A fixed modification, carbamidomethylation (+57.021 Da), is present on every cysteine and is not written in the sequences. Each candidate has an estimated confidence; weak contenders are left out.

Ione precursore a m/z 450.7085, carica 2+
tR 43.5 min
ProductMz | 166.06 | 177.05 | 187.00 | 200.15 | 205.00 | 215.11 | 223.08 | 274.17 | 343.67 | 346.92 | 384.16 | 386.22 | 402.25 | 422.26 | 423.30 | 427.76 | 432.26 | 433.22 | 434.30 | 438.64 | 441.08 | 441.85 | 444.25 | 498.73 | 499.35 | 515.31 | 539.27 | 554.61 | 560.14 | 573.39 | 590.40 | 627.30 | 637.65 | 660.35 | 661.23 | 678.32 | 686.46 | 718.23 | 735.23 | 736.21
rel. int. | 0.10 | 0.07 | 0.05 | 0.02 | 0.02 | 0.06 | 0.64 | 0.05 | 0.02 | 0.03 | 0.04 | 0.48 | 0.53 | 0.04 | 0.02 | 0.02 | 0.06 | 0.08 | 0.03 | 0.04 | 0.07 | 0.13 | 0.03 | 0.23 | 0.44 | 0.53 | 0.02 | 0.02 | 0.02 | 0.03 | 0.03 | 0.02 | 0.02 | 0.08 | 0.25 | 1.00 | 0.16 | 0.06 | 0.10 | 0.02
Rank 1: SDAQLYGF - 0.99
Theoretical neutral mass: 899.4025 Da
Precursor mass error: -0.1 ppm
Matched intensity: 78%
Neutral mass: 899.402 Da
Specificity: one end was not made by the enzyme
Order not fixed by the main ion series: S1-A3
Fragment ions: 166.06 y1, 223.08 y2, 274.17 b3, 384.16 b4-H2O, 386.22 y3, 402.25 b4, 441.85 precursor-H2O++, 499.35 y4, 515.31 b5, 627.30 y5, 660.35 b6-H2O, 661.23 b6-NH3, 678.32 b6, 735.23 b7, 736.21 b7 M+1

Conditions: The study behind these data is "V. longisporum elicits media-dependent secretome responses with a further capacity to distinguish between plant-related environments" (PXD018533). Species sampled: Verticillium longisporum. Sample details: strain: Vl43; material: culture supernatant (exoproteome); medium: simulated xylem medium; time: 4 days in test medium after 4 days pre-culture. The proteins underwent trypsin digestion. Mass spectrometer LTQ Orbitrap Velos, fragmentation CID. Low-resolution MS/MS; allow 0.5 m/z on fragment masses.